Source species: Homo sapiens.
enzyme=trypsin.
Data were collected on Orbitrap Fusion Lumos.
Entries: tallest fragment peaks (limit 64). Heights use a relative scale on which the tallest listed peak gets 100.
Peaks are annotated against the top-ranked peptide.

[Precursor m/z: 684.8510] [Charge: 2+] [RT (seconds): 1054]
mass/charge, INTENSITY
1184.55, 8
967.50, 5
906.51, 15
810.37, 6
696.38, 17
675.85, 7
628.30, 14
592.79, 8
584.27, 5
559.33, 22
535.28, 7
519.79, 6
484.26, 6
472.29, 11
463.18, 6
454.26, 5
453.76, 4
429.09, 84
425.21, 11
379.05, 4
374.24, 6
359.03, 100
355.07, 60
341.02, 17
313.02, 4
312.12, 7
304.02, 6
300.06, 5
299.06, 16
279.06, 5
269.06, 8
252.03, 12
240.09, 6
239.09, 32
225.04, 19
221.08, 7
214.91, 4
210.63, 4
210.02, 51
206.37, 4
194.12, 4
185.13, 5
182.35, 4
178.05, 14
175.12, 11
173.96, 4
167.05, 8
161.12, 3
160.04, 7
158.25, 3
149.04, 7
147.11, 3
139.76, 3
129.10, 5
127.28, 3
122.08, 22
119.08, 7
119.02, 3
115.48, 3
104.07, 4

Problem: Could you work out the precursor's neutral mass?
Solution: Neutral mass: 1367.687 Da; formula: (m/z − 1.00728) × 2.

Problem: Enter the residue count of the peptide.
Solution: Length: 12 residues.

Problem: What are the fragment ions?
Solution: {"175.12": "y1", "472.29": "y4", "559.33": "y5", "696.38": "y6", "906.51": "y8", "453.76": "y8++", "535.28": "y9++", "1184.55": "y10", "592.79": "y10++", "628.30": "y11++", "185.13": "b2", "463.18": "b4", "810.37": "b7", "584.27": "y10-NH3++", "675.85": "precursor-H2O++"}

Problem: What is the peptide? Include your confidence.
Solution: IADM(diox)PLHSPLSR
Reliability: 90%

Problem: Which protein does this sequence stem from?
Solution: Sperm-associated microtubule inner protein 10 (SPMIP10, Q6ZNM6), residues 108 to 119.

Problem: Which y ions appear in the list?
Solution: y1, y4, y5, y6, y8, y9, y10 and y11.

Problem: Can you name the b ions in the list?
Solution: b2, b4 and b7.

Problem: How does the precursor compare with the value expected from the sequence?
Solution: Error +0.5 ppm vs. calculated m/z 684.8506.